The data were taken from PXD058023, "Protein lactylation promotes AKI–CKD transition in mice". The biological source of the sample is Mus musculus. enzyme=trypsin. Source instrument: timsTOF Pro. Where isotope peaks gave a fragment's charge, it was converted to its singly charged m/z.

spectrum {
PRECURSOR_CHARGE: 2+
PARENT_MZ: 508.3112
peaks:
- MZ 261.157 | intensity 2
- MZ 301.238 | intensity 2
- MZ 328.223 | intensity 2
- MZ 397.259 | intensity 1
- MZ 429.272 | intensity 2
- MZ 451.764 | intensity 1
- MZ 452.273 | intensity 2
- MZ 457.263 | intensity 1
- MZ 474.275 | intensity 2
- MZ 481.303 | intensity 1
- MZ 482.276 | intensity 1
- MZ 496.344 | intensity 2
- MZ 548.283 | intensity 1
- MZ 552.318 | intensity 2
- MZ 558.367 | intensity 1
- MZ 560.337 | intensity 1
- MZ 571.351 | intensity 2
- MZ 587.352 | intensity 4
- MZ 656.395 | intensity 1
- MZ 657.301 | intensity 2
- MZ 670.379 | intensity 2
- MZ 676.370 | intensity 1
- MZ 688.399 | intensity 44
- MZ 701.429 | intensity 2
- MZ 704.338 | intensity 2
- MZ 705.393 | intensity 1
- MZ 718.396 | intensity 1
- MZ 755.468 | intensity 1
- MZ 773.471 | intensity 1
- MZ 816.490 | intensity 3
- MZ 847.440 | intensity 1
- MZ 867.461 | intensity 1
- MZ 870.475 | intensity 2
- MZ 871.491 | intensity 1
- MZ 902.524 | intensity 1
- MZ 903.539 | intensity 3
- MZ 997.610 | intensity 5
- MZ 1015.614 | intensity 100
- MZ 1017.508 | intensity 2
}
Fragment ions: 261.157: y2 +NK; 474.275: y4 +NV; 587.352: y5 +L; 688.399: y6 +T; 902.524: y7 +K[hydroxyisobutyryl]; 451.764: y7^2; 328.223: b2 +LK[hydroxyisobutyryl]; 429.272: b3 +T; 656.395: b5 +LN; 755.468: b6 +V; 670.379: y6-H2O; 1015.614: precursor
What it could be:
#1 LK[hydroxyisobutyryl]TLNVNK, 90%
Modifications: hydroxyisobutyrylation on K2
Explained intensity: 78%
Bond coverage: 6 of 7
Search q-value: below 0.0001
Order not fixed by the main ion series: N7-K8